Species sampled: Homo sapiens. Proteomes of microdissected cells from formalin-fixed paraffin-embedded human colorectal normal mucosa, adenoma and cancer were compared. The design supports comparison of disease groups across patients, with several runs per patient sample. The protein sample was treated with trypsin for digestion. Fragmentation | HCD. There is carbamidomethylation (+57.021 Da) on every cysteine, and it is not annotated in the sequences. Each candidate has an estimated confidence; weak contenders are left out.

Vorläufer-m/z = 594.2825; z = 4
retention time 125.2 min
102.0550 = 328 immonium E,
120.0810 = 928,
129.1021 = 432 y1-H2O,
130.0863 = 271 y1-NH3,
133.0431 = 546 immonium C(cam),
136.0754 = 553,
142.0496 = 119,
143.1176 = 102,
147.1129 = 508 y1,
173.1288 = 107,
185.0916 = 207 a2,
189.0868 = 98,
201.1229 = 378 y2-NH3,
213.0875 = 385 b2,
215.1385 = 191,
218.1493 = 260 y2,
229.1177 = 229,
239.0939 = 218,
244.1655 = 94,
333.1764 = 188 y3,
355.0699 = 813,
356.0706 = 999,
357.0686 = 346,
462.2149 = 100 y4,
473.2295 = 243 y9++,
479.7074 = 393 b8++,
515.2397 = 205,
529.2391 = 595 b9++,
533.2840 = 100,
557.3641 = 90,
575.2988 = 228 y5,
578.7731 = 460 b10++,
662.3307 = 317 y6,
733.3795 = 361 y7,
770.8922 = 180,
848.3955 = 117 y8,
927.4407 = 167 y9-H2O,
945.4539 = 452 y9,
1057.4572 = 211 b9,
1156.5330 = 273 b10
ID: DPVQCSRDVVICPDASLEDAK
Estimated confidence: confident
PTMs: only the fixed ones; Chemical formula: C97H160N28O37S2; Mass error: +2.9 ppm; Explained intensity: 58%; Precursor neutral mass: 2373.101 Da; Order not shown by the fragments: D1-P2, V3-D8, I11-C12